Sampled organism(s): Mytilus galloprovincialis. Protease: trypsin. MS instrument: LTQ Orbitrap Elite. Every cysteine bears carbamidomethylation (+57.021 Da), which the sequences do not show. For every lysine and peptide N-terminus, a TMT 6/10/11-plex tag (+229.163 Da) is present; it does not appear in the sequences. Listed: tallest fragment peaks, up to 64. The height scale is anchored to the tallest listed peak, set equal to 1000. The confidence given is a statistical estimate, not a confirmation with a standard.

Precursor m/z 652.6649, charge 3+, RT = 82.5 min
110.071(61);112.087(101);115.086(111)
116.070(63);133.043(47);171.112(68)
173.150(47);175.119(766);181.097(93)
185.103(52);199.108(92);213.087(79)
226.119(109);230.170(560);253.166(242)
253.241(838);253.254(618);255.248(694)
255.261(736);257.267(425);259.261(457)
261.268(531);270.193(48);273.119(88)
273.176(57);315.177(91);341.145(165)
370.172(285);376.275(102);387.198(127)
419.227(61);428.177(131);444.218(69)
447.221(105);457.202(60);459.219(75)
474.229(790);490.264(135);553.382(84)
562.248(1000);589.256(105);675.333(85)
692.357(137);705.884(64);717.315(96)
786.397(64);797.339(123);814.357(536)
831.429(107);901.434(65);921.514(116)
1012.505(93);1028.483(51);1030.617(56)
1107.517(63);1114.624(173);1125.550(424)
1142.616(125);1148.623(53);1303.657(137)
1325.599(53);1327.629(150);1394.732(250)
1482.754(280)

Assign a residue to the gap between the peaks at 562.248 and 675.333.
That is a gap of 113.085, so it matches leucine or isoleucine (L/I) (residue mass 113.084).

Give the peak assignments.
R-17 immonium: 112.087
C(cam) immonium: 133.043
PT-28 internal: 171.112
y1: 175.119
PT-18 internal: 181.097
PT internal: 199.108
PN[+0.9840] internal: 213.087
PQ internal: 226.119
intact tag: 230.170
LR internal: 270.193
y2-17: 273.119
PQD internal: 341.145
y3-17: 370.172
y3: 387.198
a2: 419.227
PQDS internal: 428.177
b2: 447.221
y4-17: 457.202
y4: 474.229
b3: 562.248
y5: 589.256
b4: 675.333
y6: 717.315
y7-17: 797.339
b5: 831.429
b7-17: 1012.505
a8: 1114.624
y10: 1125.550
b8: 1142.616
y12: 1394.732
b11: 1482.754

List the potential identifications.
1) GCDLRPTIPQDSPN[+0.9840]R	high

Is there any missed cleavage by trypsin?
Count: 0.

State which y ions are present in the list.
y1, y3, y4, y5, y6, y10 and y12.